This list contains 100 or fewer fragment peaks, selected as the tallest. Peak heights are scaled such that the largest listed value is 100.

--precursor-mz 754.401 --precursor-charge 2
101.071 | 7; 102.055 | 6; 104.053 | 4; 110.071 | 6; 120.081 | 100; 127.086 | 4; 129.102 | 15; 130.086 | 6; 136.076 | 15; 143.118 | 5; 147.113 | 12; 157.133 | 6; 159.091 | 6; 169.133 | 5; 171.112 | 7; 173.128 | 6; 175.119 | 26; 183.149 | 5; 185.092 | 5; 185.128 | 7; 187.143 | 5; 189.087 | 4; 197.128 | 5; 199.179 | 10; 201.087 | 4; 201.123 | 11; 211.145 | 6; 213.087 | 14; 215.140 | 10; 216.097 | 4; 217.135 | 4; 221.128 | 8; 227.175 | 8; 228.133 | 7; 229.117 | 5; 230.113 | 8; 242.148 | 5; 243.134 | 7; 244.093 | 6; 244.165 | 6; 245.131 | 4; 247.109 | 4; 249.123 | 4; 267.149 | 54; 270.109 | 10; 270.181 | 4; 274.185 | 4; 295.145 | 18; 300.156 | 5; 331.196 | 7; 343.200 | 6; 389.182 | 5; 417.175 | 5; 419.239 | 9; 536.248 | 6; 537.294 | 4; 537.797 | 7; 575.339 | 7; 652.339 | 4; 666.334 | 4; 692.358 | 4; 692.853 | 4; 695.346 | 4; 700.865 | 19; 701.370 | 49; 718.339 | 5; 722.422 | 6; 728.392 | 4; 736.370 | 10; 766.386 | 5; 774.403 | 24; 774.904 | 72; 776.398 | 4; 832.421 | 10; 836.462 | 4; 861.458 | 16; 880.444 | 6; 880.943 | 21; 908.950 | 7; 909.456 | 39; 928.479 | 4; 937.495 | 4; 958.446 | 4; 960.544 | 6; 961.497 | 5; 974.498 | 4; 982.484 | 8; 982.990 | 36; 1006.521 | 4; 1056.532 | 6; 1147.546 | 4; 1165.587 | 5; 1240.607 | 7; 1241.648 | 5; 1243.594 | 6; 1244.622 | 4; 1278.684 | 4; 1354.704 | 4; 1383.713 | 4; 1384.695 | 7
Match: TQLVESGLWTAFR
Posterior probability: 80%
Runners-up: anything else 20%
Precursor neutral mass: 1506.787 Da
Matched peaks: 120.081 [imm. F], 175.119 [y1], 213.087 [b2-NH3], 230.113 [b2], 101.071 [imm. Q], 343.200 [b3], 102.055 [imm. E], 159.091 [imm. W], 1165.587 [y10], 937.495 [y8], 1278.684 [y11], 776.398 [y6-NH3]

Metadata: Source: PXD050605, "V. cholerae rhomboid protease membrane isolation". Organism of origin: Vibrio cholerae O1 biovar El Tor str. N16961. Cells lysed by French Press, membranes pelleted by ultracentrifugation, SDS-PAGE gel cut into 10 bands, in-gel trypsin digestion, nanoLC-MS/MS on Orbitrap Fusion Lumos, data-dependent acquisition. The sample: strain: N16961; material: membrane fraction; fraction: gel band 10. The proteins had been digested by trypsin. Instrument used: Orbitrap Fusion Lumos.